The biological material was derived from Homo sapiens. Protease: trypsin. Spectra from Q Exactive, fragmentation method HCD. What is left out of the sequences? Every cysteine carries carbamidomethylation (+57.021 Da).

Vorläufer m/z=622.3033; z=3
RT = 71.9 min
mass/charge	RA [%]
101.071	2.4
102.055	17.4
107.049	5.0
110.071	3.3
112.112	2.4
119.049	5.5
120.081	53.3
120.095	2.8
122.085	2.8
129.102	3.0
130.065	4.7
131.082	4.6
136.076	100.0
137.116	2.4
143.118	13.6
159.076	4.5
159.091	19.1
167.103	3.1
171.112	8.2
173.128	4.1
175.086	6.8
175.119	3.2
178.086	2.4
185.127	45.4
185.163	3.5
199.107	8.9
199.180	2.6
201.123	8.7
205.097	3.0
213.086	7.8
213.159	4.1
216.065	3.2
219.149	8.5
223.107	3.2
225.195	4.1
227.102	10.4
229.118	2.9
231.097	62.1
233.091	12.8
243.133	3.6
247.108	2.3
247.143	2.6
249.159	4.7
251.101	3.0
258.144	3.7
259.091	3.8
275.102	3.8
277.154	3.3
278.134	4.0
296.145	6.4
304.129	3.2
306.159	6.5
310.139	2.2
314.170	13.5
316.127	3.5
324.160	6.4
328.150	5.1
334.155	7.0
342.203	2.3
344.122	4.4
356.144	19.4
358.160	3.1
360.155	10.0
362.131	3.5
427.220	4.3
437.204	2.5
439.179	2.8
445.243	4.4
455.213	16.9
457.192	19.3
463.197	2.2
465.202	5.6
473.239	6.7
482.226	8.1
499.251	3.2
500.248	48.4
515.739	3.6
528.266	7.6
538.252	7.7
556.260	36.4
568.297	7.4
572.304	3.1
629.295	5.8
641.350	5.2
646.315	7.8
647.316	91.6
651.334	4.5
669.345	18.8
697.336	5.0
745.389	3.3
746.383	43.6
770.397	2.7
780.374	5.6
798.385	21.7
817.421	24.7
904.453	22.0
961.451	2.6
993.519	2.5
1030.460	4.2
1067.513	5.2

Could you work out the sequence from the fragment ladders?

From precursor m/z 622.3033 and charge 3+, the neutral mass comes to 1863.888 Da.

Reading from the C-terminal end, the y series starts at water plus a proton (19.018):
y1 185.127: +166.109 = R(+10.01)
y2 314.170: +129.043 = E
y3 500.248: +186.078 = W
y4 647.316: +147.068 = F
y5 746.383: +99.067 = V
y6 817.421: +71.038 = A
y7 904.453: +87.032 = S
y8 1067.513: +163.060 = Y
Remaining mass between the last y ion and MH+: 797.38 = an unresolved gap

From a start of one proton (1.007), the b ions read from the N-terminal end:
b2 199.107: +198.100 = a gap that fits P + T (order open)
b3 328.150: +129.043 = E
b4 457.192: +129.042 = E
b5 556.260: +99.068 = V
b6 669.345: +113.085 = L/I
b7 798.385: +129.040 = E
b8 961.451: +163.066 = Y

Combined: <198.100>EEVLEYSAVFWER[+10.0083]. These steps give only the mass of each gap. L is written for L/I.

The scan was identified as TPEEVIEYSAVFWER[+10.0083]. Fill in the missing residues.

198.100 Da is TP, whose residues add up to 198.100.
Calculated mass 1863.892 Da; observed 1863.888 Da.

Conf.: 0.99
Fragment assignments: imm(Y) (136.08), y4 (647.32), int EE-CO (231.10), imm(F) (120.08), y3 (500.25), y1 (185.13), y5 (746.38), b5 (556.26), y6 (817.42), y7 (904.45), b7 (798.39), int PEE (356.14), b4 (457.19), imm(W) (159.09), b6 (669.35), imm(E) (102.06), int PEEV (455.21), y2 (314.17), int YS-H2O (233.09), int PE (227.10), b2 (199.11), int EV-CO (201.12), int VF-CO (219.15), a2 (171.11), y10-H2O 2+ (646.32), b5-H2O (538.25), a5 (528.27), int PEEVI (568.30), int FW (334.16), int FW-CO (306.16), y4 2+ (324.16), b7-H2O (780.37), a6 (641.35), y8 (1067.51), b3 (328.15), int PEEVIE (697.34), int SA-CO (131.08), int SA (159.08), b6-H2O (651.33), int VI (213.16), int EE (259.09), int SAV (258.14), int IE (243.13), int VI-CO (185.16), int WE (316.13), int YS-CO (223.11), int EEV (358.16), int YS (251.10), int EV (229.12), b4-H2O (439.18), a7 (770.40), b8 (961.45), int VF (247.14), int EVI (342.20), int FWE (463.20), b3-H2O (310.14)